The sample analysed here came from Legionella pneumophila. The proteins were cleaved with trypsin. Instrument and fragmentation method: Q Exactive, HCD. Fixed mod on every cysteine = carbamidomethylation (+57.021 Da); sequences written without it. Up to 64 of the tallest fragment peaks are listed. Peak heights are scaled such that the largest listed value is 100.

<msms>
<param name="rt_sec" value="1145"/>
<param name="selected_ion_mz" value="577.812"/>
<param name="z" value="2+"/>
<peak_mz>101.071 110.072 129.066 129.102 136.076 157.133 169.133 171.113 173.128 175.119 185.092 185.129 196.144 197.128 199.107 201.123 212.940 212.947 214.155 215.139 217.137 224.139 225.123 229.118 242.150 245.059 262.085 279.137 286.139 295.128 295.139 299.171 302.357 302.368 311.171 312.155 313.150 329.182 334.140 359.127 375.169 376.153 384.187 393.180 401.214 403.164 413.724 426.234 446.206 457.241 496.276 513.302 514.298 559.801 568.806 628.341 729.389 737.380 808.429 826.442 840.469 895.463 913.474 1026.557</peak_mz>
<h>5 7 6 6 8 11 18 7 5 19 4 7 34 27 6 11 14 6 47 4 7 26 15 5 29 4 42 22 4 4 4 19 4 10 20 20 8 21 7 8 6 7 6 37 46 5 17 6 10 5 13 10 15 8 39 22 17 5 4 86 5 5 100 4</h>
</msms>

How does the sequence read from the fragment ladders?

Charge 2+ and m/z 577.812 put the neutral mass of the precursor at 1153.609 Da.

y series read C-terminus first; origin at water plus a proton (19.018):
y1 175.119: +156.101 = R
y3 401.214: +226.095 = perhaps E + P (order unknown)
y4 514.298: +113.084 = L/I
y5 628.341: +114.043 = N
y6 729.389: +101.048 = T
y7 826.442: +97.053 = P
y8 913.474: +87.032 = S
y9 1026.557: +113.083 = L/I
Final y -> MH+: 128.06 = Q

Here is the b series, read from the N-terminus and starting from a proton (1.007):
b2 242.150: +241.143 = perhaps L/I + Q (order unknown)
b3 329.182: +87.032 = S
b4 426.234: +97.052 = P

That gives QLSPTNL{226.095}R; these steps do not settle the rest. L = Leu or Ile.

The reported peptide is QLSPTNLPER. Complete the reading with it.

226.095 = PE (calculated 226.095)
Calculated mass 1153.609 Da; observed 1153.609 Da.

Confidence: 0.99
Ions assigned: 101.071: a1+, 171.113: internal-PT-CO, 173.128: internal-LS-CO, 175.119: y1+, 185.092: internal-SP, 199.107: internal-PT, 201.123: internal-LS, 214.155: a2+, 224.139: b2-H2O+, 225.123: b2-NH3+, 242.150: b2+, 286.139: internal-SPT, 295.139: internal-PTN-H2O, 311.171: b3-H2O+, 312.155: b3-NH3+, 313.150: internal-PTN, 329.182: b3+, 384.187: y3-NH3+, 401.214: y3+, 413.724: y7++, 426.234: b4+, 457.241: y8++, 514.298: y4+, 568.806: precursor-H2O++, 628.341: y5+, 729.389: y6+, 737.380: b7-NH3+, 808.429: y7-H2O+, 826.442: y7+, 895.463: y8-H2O+, 913.474: y8+, 1026.557: y9+